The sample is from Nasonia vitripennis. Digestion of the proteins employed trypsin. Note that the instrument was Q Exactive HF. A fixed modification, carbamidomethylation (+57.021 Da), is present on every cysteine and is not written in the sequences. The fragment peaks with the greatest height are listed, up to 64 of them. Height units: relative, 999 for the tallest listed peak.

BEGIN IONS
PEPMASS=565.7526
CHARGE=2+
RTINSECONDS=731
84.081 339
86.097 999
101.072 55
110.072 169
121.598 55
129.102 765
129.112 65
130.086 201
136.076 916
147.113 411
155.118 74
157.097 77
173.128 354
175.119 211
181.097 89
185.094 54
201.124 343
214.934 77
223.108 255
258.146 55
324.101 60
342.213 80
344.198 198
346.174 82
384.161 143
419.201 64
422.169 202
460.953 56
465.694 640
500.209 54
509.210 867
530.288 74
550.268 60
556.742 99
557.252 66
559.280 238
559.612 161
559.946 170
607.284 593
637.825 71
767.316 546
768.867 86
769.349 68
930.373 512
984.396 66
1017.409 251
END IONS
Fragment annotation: 147.113 (y1) | 422.169 (y3) | 550.268 (y4) | 607.284 (y5) | 767.316 (y6) | 384.161 (y6++) | 930.373 (y7) | 465.694 (y7++) | 1017.409 (y8) | 509.210 (y8++) | 201.124 (b2) | 984.396 (b8) | 129.102 (y1-H2O) | 130.086 (y1-NH3) | 500.209 (y8-H2O++) | 346.174 (b3-H2O) | 173.128 (a2) | 556.742 (p-H2O++) | 324.101 (int(YC)) | 84.081 (imm(K-NH3)) | 86.097 (imm(L/I)) | 136.076 (imm(Y))
Likeliest peptide: LSYCGKCDK
Confidence: almost certain, 99%
Other contenders: none close
Elemental formula: C46H75N13O16S2
Theoretical neutral mass: 1129.4896 Da
Precursor mass error: +0.9 ppm
Bond coverage: 7 of 8
Order not shown by the fragments: C7-D8